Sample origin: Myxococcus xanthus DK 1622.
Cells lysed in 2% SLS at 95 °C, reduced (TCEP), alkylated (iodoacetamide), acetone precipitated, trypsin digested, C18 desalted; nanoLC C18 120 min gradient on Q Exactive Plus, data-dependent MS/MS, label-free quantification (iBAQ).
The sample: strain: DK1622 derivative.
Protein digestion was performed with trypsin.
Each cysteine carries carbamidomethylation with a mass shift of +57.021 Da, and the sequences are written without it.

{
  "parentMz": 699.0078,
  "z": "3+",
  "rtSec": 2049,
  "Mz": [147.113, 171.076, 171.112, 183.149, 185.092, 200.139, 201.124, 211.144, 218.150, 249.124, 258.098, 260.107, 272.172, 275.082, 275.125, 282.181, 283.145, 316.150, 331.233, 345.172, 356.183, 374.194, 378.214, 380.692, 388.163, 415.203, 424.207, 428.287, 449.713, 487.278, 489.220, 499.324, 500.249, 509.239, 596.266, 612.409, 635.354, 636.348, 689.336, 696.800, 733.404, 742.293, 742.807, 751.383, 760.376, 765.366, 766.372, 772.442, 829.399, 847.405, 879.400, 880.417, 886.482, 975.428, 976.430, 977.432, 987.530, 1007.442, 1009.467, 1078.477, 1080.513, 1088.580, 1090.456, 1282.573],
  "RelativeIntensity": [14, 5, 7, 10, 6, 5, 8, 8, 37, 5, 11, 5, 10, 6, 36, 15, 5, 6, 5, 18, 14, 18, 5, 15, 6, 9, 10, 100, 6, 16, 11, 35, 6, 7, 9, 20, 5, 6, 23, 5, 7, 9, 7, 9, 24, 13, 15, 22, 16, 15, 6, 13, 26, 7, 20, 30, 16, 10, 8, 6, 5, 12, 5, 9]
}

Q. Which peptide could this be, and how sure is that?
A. HHVISN(deam)ASCTTNCLAPIAK [highly likely, 95%]

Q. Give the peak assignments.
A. y1 (147.11), internal PI-CO (183.15), y2-H2O (200.14), y2-NH3 (201.12), internal PI (211.14), y2 (218.15), internal NC (275.08), b2 (275.13), internal LAP (282.18), internal ISN(deam) (316.15), y3 (331.23), b6(2+) (345.17), b3-H2O (356.18), b3 (374.19), y7-NH3(2+) (378.21), b7(2+) (380.69), internal NCL (388.16), b8-H2O(2+) (415.20), b8(2+) (424.21), y4 (428.29), b4 (487.28), y5 (499.32), b11-H2O(2+) (596.27), y6 (612.41), b6 (689.34), b7 (760.38), y7 (772.44), b8-H2O (829.40), b8 (847.41), y8 (886.48), y9 (987.53), b9 (1007.44), y10 (1088.58)

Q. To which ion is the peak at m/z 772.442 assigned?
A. Ion y7 is the peak at m/z 772.442: the last 7 residues (CLAPIAK), charge 1+.